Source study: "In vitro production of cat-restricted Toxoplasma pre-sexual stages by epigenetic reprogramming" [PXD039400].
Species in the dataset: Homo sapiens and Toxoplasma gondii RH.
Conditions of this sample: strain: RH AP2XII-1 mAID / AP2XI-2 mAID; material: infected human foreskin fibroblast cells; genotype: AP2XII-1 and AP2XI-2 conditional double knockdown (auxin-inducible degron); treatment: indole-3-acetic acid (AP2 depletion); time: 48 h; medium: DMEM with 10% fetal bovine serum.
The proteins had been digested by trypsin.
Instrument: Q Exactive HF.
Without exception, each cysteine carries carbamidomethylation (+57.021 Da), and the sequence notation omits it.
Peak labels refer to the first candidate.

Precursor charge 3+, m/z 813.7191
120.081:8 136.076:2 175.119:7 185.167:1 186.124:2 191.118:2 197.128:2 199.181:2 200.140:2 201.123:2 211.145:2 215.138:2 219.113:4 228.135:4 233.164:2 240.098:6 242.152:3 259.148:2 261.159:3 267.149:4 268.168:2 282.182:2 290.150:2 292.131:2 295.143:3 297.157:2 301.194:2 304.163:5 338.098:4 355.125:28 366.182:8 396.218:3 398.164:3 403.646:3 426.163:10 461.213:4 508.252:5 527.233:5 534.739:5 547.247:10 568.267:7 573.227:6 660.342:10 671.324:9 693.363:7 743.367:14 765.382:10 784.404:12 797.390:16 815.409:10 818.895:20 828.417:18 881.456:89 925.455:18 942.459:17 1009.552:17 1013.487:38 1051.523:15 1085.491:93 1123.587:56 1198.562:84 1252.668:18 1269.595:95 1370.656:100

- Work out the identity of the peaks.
  y1 175.12 | y2 304.16 | y4 547.25 | y5 660.34 | y6 797.39 | y7 925.46 | y8 1085.49 | y9 1198.56 | y10 1269.60 | y11 1370.66 | y8-NH3²⁺ 534.74 | b2-H2O 240.10 | b3-H2O 355.13 | b4-H2O 426.16 | b5-H2O 573.23 | AF-CO internal 191.12 | LT-H2O internal 197.13 | IN-CO internal 200.14 | LT internal 215.14 | AF internal 219.11 | IN internal 228.14 | FL-CO internal 233.16 | FL internal 261.16 | FF-CO internal 267.15 | AFA internal 290.15 | FF internal 295.14 | FAF internal 366.18 | imm. F 120.08

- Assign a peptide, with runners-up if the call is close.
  {"EQDAFAFFLTALCQHINEER": "confident"}

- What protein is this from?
  Tetratricopeptide repeat-containing protein (BN1205_033600, B9QH26, Toxoplasma gondii), residues 529 to 548.

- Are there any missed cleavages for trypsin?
  Count: 0.

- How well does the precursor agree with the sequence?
  Theoretical m/z 813.7181; mass error +1.2 ppm.